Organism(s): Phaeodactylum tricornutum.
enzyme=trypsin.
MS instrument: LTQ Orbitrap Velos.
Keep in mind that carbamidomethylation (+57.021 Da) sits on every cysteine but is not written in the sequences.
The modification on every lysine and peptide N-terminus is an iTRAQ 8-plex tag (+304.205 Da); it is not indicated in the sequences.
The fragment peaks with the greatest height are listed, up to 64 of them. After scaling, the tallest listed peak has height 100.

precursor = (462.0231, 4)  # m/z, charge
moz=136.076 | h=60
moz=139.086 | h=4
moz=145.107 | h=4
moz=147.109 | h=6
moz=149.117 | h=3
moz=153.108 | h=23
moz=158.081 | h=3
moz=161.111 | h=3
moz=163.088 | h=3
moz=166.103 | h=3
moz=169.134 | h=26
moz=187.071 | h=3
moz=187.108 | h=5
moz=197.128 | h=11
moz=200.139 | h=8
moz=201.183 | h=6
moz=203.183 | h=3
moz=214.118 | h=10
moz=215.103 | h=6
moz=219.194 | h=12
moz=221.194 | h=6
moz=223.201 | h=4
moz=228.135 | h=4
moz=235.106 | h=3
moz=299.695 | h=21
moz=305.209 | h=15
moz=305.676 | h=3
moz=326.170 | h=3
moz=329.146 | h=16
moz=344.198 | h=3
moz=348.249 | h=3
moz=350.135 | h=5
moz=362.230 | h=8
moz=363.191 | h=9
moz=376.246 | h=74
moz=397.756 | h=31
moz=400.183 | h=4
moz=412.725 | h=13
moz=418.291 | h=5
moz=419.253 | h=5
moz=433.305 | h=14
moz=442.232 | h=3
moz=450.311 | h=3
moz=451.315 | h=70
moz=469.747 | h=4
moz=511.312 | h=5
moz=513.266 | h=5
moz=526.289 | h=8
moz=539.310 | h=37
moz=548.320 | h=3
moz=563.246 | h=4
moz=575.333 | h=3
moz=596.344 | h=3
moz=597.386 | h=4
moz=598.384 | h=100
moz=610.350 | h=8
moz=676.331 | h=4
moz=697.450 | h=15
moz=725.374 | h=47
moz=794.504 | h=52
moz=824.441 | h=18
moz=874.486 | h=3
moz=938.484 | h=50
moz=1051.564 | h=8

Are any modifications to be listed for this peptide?
No, there is none to report.

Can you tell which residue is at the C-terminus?
Lysine (K).

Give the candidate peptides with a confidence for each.
AYADVNIPVFK (confidence 99%)

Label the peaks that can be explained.
136.076 -> immonium Y, 169.134 -> int PV-CO, 187.071 -> int AD, 187.108 -> int DV-CO, 197.128 -> int PV, 200.139 -> int NI-CO, 214.118 -> int VN, 215.103 -> int DV, 228.135 -> int NI, 235.106 -> int YA, 299.695 -> y2++, 305.209 -> intact tag, 329.146 -> int DVN, 348.249 -> a1, 350.135 -> int YAD, 376.246 -> b1, 397.756 -> y4++, 400.183 -> int ADVN, 433.305 -> y1-H2O, 451.315 -> y1, 539.310 -> b2, 598.384 -> y2, 610.350 -> b3, 697.450 -> y3, 725.374 -> b4, 794.504 -> y4, 824.441 -> b5, 938.484 -> b6, 1051.564 -> b7